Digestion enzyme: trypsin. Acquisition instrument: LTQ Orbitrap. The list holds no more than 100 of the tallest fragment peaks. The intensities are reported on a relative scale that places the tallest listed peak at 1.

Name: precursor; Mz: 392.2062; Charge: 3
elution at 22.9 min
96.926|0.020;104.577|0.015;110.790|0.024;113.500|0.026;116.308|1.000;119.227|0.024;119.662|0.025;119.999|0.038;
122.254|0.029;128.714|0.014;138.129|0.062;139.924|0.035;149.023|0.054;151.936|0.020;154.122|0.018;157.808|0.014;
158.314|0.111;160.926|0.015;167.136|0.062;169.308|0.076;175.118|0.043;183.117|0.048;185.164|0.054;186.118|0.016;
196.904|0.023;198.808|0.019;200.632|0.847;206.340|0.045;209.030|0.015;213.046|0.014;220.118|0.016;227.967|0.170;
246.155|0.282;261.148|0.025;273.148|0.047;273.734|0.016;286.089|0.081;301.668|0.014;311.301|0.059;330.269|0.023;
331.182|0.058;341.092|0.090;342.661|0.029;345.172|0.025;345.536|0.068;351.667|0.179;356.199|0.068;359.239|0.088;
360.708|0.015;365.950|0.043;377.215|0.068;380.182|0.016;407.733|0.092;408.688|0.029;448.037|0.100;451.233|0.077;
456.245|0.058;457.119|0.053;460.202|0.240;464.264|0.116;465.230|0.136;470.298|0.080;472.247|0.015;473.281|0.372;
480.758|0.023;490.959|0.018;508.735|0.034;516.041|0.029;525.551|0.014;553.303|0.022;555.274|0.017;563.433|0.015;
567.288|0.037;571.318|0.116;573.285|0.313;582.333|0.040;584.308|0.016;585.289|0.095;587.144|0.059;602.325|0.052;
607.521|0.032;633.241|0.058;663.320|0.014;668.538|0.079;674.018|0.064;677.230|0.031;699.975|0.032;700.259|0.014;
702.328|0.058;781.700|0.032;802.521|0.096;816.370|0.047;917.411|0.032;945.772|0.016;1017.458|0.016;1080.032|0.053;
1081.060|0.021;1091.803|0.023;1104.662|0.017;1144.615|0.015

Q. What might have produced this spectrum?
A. KSEDIENLAR [secure]

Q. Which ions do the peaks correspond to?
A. 175.118 = y1 | 246.155 = y2 | 301.668 = y5(2+) | 342.661 = b6-18(2+) | 345.172 = b3 | 351.667 = b6(2+) | 359.239 = y3 | 408.688 = b7(2+) | 460.202 = b4 | 465.230 = b8(2+) | 473.281 = y4 | 555.274 = b5-18 | 573.285 = b5 | 584.308 = y5-18 | 602.325 = y5 | 702.328 = b6 | 816.370 = b7